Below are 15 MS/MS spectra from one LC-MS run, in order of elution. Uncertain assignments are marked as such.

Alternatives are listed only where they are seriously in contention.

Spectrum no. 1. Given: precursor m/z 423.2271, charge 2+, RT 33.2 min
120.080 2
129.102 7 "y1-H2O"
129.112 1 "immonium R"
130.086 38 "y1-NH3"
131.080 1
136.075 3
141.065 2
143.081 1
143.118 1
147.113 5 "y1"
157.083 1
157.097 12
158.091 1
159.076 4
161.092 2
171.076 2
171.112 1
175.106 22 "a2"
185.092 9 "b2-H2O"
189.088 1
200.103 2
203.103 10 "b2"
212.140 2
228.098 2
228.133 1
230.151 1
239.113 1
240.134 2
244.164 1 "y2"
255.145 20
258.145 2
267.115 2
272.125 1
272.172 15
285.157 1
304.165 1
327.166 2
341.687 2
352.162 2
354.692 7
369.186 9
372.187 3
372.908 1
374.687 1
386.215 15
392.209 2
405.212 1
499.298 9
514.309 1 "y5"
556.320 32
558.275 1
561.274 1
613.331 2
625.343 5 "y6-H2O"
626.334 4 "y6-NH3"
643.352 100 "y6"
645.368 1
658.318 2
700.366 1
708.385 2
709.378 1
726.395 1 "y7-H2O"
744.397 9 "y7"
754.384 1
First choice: TTEGGRPK, probability 98%
Backbone bonds with an ion: 5 of 7; Neutral mass: 844.440 Da

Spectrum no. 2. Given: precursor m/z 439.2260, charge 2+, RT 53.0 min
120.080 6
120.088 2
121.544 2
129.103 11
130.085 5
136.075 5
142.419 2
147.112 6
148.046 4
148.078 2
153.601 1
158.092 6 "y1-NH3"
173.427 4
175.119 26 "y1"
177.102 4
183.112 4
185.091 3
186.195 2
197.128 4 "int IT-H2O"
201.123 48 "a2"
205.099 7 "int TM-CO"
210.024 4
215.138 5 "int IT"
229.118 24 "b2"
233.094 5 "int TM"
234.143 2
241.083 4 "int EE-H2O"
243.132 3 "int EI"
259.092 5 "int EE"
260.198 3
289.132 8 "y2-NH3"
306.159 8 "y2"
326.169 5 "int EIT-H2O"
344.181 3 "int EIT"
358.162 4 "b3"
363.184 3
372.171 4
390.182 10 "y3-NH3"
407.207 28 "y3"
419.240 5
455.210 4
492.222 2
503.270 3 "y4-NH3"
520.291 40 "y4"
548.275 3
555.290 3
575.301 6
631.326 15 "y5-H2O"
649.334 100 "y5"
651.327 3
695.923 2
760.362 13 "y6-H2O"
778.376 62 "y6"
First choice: VEEITMR, probability 99%
Backbone bonds with an ion: 6 of 6; Neutral mass: 876.437 Da

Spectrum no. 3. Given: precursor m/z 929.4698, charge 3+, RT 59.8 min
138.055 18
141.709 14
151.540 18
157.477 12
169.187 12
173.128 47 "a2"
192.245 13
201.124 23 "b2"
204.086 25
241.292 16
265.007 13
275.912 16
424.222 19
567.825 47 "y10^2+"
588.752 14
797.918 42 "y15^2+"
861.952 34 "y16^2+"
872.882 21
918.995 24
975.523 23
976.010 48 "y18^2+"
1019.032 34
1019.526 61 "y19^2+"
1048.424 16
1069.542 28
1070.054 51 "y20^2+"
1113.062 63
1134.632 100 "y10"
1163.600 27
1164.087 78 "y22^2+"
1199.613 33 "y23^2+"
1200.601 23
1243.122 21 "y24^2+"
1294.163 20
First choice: SLTSATSTSN[Deamidated]IQSSASQPPRPQQGQVK, probability 65%; else SLTSATSTSNIQ[Deamidated]SSASQPPRPQQGQVK, probability 5%; else none of these, probability 30%
Same sequence; the site is what is uncertain.
Neutral mass: 2785.388 Da

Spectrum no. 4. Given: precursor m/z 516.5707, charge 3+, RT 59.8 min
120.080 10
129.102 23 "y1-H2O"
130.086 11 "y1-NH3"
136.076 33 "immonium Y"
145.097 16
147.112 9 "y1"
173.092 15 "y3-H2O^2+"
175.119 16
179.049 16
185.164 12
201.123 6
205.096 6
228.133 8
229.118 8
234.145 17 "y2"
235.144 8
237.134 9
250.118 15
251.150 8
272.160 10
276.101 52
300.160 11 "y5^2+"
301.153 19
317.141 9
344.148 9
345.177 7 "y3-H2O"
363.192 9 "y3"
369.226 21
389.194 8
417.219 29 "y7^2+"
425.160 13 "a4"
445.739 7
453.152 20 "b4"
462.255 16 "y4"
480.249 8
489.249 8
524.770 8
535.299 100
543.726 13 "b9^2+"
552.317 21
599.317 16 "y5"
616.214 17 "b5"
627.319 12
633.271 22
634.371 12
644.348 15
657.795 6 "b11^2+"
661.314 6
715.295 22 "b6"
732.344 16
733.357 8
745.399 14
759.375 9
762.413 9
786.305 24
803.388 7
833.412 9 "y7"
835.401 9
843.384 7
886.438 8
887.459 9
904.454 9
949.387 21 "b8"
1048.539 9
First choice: C[Pyro-carbamidomethyl]TAHYVAYHVESK, probability 70%; else none of these, probability 30%
Neutral mass: 1546.690 Da

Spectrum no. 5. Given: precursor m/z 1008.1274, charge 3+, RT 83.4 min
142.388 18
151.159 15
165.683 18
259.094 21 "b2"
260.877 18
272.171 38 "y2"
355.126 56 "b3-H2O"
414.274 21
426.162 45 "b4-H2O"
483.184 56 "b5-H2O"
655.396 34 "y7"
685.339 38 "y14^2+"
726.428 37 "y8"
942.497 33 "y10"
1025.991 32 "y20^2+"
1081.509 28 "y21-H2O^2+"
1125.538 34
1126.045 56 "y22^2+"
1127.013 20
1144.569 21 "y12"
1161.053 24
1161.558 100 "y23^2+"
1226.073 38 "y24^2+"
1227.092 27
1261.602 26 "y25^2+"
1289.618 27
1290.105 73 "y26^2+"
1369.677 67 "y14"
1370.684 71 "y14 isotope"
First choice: EENAGAEAAQ[Deamidated]SLSHEQPQDSSEAGAAALPR, probability 75%; else EENAGAEAAQSLSHEQ[Deamidated]PQDSSEAGAAALPR, probability 10%; else none of these, probability 15%
Same sequence; the site is what is uncertain.
Neutral mass: 3021.360 Da

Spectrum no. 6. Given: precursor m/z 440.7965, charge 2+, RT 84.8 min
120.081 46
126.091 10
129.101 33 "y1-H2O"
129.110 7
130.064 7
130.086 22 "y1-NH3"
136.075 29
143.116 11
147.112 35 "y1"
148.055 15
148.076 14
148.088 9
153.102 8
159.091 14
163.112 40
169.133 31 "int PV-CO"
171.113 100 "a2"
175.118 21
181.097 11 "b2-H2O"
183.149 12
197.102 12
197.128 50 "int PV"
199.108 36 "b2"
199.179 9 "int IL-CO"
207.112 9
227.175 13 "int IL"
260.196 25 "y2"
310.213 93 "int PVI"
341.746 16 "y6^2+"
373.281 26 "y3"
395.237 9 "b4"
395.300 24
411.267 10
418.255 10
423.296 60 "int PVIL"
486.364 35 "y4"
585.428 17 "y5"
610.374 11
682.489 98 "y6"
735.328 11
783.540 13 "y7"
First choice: PTPVILLK, probability 99%
Backbone bonds with an ion: 7 of 7; Neutral mass: 879.578 Da

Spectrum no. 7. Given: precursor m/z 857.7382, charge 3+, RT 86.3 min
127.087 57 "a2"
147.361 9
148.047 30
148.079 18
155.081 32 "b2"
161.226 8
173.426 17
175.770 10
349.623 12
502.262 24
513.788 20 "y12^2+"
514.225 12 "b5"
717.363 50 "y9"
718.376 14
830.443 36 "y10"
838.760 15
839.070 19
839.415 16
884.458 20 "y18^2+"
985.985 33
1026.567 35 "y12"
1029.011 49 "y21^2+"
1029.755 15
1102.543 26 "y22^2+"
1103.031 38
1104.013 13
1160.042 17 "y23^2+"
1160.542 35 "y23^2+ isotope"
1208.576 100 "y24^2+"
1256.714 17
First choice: GPPDFSSDEEREPTPVLGSGAAAAGR with an M+1 precursor, probability 40%; else none of these, probability 60%
Neutral mass: 2570.193 Da (M+1 peak)

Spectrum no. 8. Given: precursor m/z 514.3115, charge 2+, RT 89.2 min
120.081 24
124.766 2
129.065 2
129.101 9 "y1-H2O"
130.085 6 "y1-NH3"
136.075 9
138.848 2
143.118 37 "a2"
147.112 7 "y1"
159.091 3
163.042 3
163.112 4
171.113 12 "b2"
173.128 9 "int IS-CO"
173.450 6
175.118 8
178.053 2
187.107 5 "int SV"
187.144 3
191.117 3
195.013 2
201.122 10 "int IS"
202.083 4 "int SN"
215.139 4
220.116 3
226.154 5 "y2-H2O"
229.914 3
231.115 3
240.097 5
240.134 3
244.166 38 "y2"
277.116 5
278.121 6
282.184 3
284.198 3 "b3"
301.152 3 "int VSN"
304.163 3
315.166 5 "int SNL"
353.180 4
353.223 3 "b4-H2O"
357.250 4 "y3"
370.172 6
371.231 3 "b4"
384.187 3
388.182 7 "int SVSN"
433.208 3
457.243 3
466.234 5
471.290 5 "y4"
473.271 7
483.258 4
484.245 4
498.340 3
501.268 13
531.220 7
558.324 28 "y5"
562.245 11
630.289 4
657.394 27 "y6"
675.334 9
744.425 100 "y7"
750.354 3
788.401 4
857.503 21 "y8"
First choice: GLISVSNLPK, probability 99%
Backbone bonds with an ion: 8 of 9; Neutral mass: 1026.608 Da

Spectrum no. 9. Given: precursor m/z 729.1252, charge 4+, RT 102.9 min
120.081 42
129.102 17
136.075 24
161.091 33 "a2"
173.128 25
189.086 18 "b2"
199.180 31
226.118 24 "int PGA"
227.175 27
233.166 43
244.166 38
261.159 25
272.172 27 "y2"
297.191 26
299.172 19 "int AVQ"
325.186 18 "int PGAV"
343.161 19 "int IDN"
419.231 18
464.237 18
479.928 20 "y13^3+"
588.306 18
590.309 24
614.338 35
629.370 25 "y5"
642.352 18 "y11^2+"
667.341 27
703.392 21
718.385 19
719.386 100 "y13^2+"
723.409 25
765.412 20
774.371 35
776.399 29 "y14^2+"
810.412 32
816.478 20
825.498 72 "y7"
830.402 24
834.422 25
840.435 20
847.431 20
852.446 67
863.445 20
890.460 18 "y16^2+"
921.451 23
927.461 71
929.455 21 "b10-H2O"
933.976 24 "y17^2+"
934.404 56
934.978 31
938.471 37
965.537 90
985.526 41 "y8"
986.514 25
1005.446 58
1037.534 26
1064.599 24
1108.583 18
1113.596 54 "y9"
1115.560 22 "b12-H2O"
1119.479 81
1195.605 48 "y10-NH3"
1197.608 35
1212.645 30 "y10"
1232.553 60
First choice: TSTTN[Deamidated]GGILTVSIDNPGAVQC[Carbamidomethyl]PVTQKPR with an M+1 precursor, probability 90%
Backbone bonds with an ion: 12 of 27; Neutral mass: 2912.472 Da (M+1 peak)

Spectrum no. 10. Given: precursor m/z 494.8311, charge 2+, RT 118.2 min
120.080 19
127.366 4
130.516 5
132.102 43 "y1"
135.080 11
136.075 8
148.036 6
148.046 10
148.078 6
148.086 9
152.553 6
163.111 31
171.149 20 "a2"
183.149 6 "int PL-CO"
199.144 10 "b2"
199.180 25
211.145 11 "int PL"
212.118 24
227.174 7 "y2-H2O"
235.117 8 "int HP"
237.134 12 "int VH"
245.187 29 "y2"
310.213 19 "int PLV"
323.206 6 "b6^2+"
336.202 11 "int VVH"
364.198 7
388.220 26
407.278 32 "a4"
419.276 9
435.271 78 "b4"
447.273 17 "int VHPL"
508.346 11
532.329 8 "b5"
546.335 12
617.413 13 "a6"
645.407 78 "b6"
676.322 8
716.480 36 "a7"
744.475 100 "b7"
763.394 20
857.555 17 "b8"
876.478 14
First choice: VVVHPLVLL, probability 98%
Backbone bonds with an ion: 6 of 8; Neutral mass: 987.648 Da

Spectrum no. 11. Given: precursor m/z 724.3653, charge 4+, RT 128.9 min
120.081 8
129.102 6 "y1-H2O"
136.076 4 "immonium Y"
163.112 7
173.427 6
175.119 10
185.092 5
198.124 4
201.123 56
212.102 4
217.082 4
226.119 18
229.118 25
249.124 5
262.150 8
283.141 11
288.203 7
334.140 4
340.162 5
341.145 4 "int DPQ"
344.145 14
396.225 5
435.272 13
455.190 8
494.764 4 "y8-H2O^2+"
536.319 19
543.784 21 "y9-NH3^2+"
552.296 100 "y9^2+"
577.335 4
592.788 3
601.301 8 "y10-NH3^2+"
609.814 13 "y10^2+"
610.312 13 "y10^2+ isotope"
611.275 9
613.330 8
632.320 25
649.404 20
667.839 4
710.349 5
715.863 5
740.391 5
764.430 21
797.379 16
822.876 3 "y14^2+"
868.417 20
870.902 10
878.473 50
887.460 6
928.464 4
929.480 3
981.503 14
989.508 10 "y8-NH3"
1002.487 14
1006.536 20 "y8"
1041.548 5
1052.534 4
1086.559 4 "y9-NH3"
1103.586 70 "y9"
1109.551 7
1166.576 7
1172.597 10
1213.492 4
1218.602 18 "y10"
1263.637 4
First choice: KVINMVHN[Deamidated]LLSSHDSDPRYSDPQIK, probability 25%; else KVIN[Deamidated]MVHNLLSSHDSDPRYSDPQIK, probability 20%; else none of these, probability 55%
Neutral mass: 2893.432 Da

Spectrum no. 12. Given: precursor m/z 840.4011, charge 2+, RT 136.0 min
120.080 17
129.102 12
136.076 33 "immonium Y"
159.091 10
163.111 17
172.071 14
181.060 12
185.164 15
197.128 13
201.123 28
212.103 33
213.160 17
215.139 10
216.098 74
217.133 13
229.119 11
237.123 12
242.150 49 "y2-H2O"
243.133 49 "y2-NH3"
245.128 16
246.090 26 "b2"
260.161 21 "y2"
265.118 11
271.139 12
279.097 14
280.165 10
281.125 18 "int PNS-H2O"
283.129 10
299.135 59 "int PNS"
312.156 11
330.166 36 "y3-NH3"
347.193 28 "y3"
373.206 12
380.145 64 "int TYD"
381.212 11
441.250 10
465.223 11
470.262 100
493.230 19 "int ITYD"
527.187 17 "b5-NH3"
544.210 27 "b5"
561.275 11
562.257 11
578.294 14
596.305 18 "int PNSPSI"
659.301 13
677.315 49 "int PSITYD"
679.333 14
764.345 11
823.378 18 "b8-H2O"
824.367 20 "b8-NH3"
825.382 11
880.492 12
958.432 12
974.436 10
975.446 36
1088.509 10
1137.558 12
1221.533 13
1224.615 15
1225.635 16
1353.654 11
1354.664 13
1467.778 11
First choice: MNPNSPSITYDISQL, probability 85%; else none of these, probability 15%
Backbone bonds with an ion: 4 of 14; Neutral mass: 1678.788 Da

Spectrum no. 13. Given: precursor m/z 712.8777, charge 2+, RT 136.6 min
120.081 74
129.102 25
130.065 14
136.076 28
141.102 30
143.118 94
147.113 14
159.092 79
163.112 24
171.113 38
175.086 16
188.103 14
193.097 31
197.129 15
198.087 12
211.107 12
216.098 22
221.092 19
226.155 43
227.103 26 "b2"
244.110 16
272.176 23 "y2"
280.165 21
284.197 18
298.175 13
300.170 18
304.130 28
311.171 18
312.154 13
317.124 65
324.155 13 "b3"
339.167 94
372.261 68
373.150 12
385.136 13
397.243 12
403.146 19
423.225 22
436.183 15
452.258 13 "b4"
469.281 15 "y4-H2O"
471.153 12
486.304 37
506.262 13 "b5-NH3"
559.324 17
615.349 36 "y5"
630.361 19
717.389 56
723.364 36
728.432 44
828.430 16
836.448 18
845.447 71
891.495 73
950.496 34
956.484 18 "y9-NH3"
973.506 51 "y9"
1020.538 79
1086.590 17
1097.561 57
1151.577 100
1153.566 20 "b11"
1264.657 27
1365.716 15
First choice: EPPKATEGQSKPR, probability 25%; else none of these, probability 75%
Neutral mass: 1423.741 Da

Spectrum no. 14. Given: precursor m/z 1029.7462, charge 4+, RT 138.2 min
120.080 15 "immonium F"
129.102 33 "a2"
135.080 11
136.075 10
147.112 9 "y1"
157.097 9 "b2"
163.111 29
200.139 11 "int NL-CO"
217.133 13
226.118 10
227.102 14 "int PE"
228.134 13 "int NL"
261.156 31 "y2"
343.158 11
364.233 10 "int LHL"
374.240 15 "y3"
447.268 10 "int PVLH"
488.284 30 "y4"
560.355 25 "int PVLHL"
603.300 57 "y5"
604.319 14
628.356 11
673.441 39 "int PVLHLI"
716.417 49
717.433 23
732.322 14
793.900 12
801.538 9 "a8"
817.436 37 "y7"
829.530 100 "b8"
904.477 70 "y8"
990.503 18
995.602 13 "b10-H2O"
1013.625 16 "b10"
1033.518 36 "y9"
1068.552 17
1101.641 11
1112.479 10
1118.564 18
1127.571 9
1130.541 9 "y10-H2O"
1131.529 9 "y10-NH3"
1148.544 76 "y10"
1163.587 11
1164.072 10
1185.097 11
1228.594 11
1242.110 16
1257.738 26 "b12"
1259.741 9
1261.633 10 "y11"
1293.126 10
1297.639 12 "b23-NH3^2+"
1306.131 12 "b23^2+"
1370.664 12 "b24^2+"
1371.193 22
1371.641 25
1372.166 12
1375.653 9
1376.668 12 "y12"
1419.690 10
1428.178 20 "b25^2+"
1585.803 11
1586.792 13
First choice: GVPVLHLIPSPFPEVWHTMDDNEEN[Deamidated]LDESTIDNLNK, probability 30%; else GVPVLHLIPSPFPEVWHTMDDNEENLDESTIDNLNK with an M+1 precursor, probability 30%; else GVPVLHLIPSPFPEVWHTMDDN[Deamidated]EENLDESTIDNLNK, probability 10%; else none of these, probability 30%
Neutral mass: 4114.956 Da

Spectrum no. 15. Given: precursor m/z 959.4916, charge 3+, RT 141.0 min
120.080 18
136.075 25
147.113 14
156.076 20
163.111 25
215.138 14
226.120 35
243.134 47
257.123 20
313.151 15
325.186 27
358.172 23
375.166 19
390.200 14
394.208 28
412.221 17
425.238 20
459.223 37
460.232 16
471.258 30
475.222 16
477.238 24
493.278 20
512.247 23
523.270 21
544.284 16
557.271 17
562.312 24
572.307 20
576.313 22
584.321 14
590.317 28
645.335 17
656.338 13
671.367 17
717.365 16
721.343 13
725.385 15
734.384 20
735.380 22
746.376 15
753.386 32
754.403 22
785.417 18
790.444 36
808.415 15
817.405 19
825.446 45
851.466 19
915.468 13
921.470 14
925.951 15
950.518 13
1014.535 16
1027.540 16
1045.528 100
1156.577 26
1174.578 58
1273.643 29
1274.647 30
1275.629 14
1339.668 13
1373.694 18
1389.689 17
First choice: no peptide assigned
Neutral mass: 2875.453 Da

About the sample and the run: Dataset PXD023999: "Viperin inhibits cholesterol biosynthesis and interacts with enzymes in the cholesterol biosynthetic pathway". The specimen is from Homo sapiens. The study asks how the antiviral protein viperin affects cholesterol biosynthesis and which proteins it binds. FLAG-tagged viperin or empty vector was expressed in HEK293T cells, and anti-FLAG immunoprecipitates were analysed by label-free proteomics in triplicate to define the viperin interactome. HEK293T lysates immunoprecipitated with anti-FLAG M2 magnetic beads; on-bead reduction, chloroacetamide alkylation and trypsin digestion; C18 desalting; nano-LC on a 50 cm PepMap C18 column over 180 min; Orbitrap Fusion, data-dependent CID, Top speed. The peptides come from proteins digested with trypsin. Recorded with HCD fragmentation (instrument: Orbitrap Fusion).